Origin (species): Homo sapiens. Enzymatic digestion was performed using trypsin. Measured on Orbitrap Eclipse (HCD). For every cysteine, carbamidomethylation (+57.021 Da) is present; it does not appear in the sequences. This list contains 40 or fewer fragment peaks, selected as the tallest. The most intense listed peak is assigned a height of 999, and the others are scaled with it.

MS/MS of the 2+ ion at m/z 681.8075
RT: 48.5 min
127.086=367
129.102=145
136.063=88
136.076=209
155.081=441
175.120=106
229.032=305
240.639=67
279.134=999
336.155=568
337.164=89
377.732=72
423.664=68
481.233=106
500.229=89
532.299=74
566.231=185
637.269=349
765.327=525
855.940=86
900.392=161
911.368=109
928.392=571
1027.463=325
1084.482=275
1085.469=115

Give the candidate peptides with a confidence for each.
DGGAQHAQYVGPY
Confidence in the match: almost certain

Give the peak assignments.
279.134 [y2]; 928.392 [b9]; 336.155 [y3]; 765.327 [b8]; 155.081 [internal GP]; 127.086 [internal GP-CO]; 637.269 [b7]; 1027.463 [b10]; 1084.482 [b11]; 136.076 [imm. Y]; 566.231 [b6]; 900.392 [a9]; 911.368 [b9-NH3]; 500.229 [internal HAQY]; 337.164 [internal AQH]

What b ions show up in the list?
b6, b7, b8, b9, b10 and b11.

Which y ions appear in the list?
y2 and y3.

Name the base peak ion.
m/z 279.134 is assigned as y2, that is, the last 2 residues (PY), charge 1+.

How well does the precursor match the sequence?
A theoretical m/z of 681.8073 puts the error at +0.3 ppm.